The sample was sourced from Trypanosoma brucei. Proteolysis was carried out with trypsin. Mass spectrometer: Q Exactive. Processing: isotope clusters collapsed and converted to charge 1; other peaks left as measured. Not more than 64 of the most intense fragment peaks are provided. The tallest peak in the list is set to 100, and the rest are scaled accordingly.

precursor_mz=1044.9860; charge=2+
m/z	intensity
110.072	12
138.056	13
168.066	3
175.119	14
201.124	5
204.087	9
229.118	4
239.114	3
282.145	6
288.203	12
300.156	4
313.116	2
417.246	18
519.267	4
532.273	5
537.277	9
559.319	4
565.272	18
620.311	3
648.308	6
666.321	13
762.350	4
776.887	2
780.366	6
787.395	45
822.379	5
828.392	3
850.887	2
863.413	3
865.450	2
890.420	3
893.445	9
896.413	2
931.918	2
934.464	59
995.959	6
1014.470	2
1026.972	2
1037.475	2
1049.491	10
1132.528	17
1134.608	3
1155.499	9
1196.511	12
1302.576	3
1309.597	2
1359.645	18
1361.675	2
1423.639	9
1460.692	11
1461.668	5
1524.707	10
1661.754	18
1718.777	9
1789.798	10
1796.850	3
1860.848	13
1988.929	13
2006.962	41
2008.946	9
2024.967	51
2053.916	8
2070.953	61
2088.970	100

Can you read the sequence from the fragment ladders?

The precursor's neutral mass is 2087.957 Da, given m/z 1044.9860 and charge 2+.

From a start of water plus a proton (19.018), the y ions read from the C-terminal end:
y1 175.119: +156.101 = R
y2 288.203: +113.084 = L/I
y3 417.246: +129.043 = E
y4 532.273: +115.027 = D
y? 787.395: +255.122 = a stretch of undetermined residues
y? 934.464: +147.069 = F
y? 1049.491: +115.027 = D
y? 1196.511: +147.020 = M(+15.99)
y? 1309.597: +113.086 = L/I
y? 1423.639: +114.042 = N
y? 1661.754: +238.115 = possibly H + T (order not shown)
y? 1718.777: +57.023 = G
y? 1789.798: +71.021 = A
y? 1860.848: +71.050 = A
From the final y ion to the whole peptide (MH+): 228.12 = possibly D + L/I, or E + V (order not shown)

b series, read from the N-terminus, starting from a proton (1.007):
b2 229.118: +228.111 = possibly D + L/I, or E + V, or M + P (order not shown)
b3 300.156: +71.038 = A
b? 565.272: +265.116 = possibly H + Q (order not shown)
b? 666.321: +101.049 = T
b? 780.366: +114.045 = N
b? 893.445: +113.079 = L/I
b? 1155.499: +262.054 = possibly D + M(+15.99) (order not shown)
b? 1302.576: +147.077 = F

Joining the ladders at b 565.272 and y 1661.754: 137.05 = H

That gives (228.111 Da)AAGHTNLM(ox)DF(255.122 Da)DELR; these steps do not settle the rest. L stands for leucine or isoleucine, which have the same mass.

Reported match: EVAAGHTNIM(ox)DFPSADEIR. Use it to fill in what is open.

228.111 Da is EV, whose residues add up to 228.111.
255.122 Da is PSA, whose residues add up to 255.122.
The whole peptide comes to 2087.958 Da, against 2087.957 measured.

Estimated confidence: very high
Peak identities:
175.119 y1
288.203 y2
417.246 y3
532.273 y4
787.395 y7
934.464 y8
1049.491 y9
1196.511 y10
1309.597 y11
1423.639 y12
1524.707 y13
1661.754 y14
1718.777 y15
1789.798 y16
1860.848 y17
229.118 b2
300.156 b3
565.272 b6
666.321 b7
780.366 b8
893.445 b9
1155.499 b11
1302.576 b12
1132.528 y10-CH4SO
1359.645 y12-CH4SO
822.379 y14-H2O^2
850.887 y15-H2O^2
1796.850 y17-CH4SO
282.145 b3-H2O
648.308 b7-H2O
762.350 b8-H2O
201.124 a2
537.277 a6
865.450 a9
2088.970 precursor
239.114 int(HT)
110.072 imm(H)